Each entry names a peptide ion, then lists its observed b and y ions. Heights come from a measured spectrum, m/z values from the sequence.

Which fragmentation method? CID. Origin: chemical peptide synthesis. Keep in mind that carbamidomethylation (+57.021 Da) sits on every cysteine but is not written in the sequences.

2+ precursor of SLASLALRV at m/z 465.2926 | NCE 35
201.123	156	b2+
272.160	72	b3+
274.187	104	y2+
286.200	2	y5++
329.716	1	y6++
359.193	50	b4+
365.235	40	y7++
387.271	155	y3+
406.753	999	b8++
421.777	5	y8++
458.309	295	y4+
472.277	36	b5+
543.314	82	b6+
571.393	92	y5+
656.398	59	b7+
658.425	158	y6+
729.462	322	y7+
812.499	195	b8+
842.546	1	y8+

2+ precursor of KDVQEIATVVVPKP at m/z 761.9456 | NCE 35
244.129	37	b2+
244.166	37	y2+
341.218	224	y3+
343.198	22	b3+
370.239	6	y7++
440.287	111	y4+
443.237	10	b8++
462.300	16	y9++
471.256	15	b4+
492.772	17	b9++
539.355	61	y5+
542.306	44	b10++
590.850	30	y11++
600.299	60	b5+
638.424	61	y6+
640.366	40	b12++
640.385	40	y12++
704.414	81	b13++
713.383	184	b6+
739.471	173	y7+
784.420	60	b7+
810.508	106	y8+
885.468	50	b8+
923.592	88	y9+
984.536	148	b9+
1052.635	64	y10+
1083.604	302	b10+
1180.694	46	y11+
1182.673	999	b11+
1279.726	50	b12+
1279.762	50	y12+
1394.789	69	y13+
1407.821	7	b13+

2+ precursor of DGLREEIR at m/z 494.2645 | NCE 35
173.056	1	b2+
175.119	31	y1+
273.648	1	y4++
286.140	2	b3+
286.145	2	b5++
288.203	319	y2+
350.667	1	b6++
351.698	2	y5++
407.209	1	b7++
408.240	4	y6++
417.246	16	y3+
436.751	999	y7++
442.241	9	b4+
546.288	16	y4+
571.283	11	b5+
700.326	270	b6+
813.410	33	b7+
815.473	1	y6+